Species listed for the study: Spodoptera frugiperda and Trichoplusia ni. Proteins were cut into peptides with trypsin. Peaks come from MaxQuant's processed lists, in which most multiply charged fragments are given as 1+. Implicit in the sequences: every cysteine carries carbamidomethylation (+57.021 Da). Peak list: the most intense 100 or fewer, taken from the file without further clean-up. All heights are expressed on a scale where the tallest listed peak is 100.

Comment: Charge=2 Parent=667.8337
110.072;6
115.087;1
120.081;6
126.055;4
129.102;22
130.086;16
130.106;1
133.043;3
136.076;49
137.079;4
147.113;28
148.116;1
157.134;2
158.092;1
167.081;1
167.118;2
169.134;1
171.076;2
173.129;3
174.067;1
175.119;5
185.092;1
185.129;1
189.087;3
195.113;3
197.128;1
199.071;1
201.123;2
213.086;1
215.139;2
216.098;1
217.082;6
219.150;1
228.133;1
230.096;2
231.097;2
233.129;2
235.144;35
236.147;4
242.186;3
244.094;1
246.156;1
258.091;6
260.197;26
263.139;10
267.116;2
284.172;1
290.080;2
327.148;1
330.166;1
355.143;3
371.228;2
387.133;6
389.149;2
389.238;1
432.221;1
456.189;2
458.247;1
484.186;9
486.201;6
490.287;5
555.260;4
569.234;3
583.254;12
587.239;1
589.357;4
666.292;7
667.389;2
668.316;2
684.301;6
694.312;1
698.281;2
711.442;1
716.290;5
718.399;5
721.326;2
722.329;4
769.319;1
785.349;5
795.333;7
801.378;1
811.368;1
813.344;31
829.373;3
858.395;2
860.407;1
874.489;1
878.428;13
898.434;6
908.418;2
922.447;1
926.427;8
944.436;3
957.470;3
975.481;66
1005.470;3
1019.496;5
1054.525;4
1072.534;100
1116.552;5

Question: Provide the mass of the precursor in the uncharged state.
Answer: That works out to 1333.653 Da: (m/z − 1.00728) × 2.

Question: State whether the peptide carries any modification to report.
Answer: No, there is none to report.

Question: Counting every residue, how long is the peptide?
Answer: 11 residues.

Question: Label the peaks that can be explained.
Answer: 147.113 (y1), 260.197 (y2), 389.238 (y3), 490.287 (y4), 589.357 (y5), 718.399 (y6), 878.428 (y7), 975.481 (y8), 1072.534 (y9), 263.139 (b2), 129.102 (y1-18), 130.086 (y1-17), 242.186 (y2-18), 371.228 (y3-18), 957.470 (y8-18), 1054.525 (y9-18), 235.144 (a2), 167.118 (int PP-28), 173.129 (int VT-28), 195.113 (int PP), 201.123 (int VT), 213.086 (int TE-18), 230.096 (int PC-28), 231.097 (int TE), 258.091 (int PC), 290.080 (int CE), 330.166 (int EVT), 355.143 (int PPC), 387.133 (int PCE), 389.149 (int CEV), 484.186 (int PPCE), 486.201 (int PCEV), 583.254 (int PPCEV), 684.301 (int PPCEVT), 716.290 (int PCEVTE), 133.043 (immonium C(cam)), 136.076 (immonium Y), 130.106 (y1-18+i), 137.079 (immonium Y+i), 148.116 (y1+i), 236.147 (a2+i)

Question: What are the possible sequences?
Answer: VYPPCEVTELK
Estimated probability: 99%

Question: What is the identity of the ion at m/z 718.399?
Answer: m/z 718.399 is y6: the last 6 residues (EVTELK), charge 1+.

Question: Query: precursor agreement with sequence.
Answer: The calculated m/z equals 667.8367; accordingly, the error equals -4.4 ppm.